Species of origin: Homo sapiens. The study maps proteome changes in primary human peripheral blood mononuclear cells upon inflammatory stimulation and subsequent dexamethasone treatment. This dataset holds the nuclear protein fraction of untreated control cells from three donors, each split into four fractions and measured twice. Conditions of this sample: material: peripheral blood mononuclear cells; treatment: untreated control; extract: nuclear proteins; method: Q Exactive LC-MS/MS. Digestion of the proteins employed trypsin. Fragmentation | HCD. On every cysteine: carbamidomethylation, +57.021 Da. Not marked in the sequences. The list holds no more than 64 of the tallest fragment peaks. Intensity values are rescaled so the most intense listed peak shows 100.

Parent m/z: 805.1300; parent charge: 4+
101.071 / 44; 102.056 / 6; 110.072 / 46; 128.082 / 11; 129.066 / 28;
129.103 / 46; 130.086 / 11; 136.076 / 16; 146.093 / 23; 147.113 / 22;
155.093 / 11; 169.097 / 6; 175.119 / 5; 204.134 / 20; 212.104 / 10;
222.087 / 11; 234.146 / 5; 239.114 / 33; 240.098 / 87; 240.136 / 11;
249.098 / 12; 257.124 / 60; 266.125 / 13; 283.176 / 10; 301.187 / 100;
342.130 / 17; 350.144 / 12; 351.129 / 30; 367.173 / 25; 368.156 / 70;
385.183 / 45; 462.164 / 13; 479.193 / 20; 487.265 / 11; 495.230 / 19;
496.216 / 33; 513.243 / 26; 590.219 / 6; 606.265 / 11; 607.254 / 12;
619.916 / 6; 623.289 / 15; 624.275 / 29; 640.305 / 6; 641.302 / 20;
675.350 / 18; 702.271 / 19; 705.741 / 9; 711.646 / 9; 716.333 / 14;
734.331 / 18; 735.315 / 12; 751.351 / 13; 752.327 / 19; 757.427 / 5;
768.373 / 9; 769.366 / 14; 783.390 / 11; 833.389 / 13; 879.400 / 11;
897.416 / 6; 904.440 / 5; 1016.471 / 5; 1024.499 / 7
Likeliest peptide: QQQQQQQQQQQQQQQQQQHVTSWPGK at M+1
Reliability: unlikely, 15%
Other possibilities: QQQQQQQQQQQ[+0.9840]QQQQQQQHVTSWPGK (unlikely, 10%); QQQQQQQQQQ[+0.9840]QQQQQQQQHVTSWPGK (unlikely, 10%); QQQQQQQQQ[+0.9840]QQQQQQQQQHVTSWPGK (unlikely, 10%); something unlisted (possible, 55%)
Precursor neutral mass: 3216.491 Da (M+1 peak)
Peak annotations (best match): 147.113 is y1; 204.134 is y2; 301.187 is y3; 487.265 is y4; 675.350 is y6; 904.440 is y15^2; 257.124 is b2; 385.183 is b3; 513.243 is b4; 641.302 is b5; 769.366 is b6; 897.416 is b7; 129.103 is y1-H2O; 130.086 is y1-NH3; 283.176 is y3-H2O; 239.114 is b2-H2O; 240.098 is b2-NH3; 367.173 is b3-H2O; 368.156 is b3-NH3; 495.230 is b4-H2O; 496.216 is b4-NH3; 623.289 is b5-H2O; 624.275 is b5-NH3; 751.351 is b6-H2O; 752.327 is b6-NH3; 879.400 is b7-H2O; 101.071 is a1; 266.125 is internal QH; 110.072 is imm. H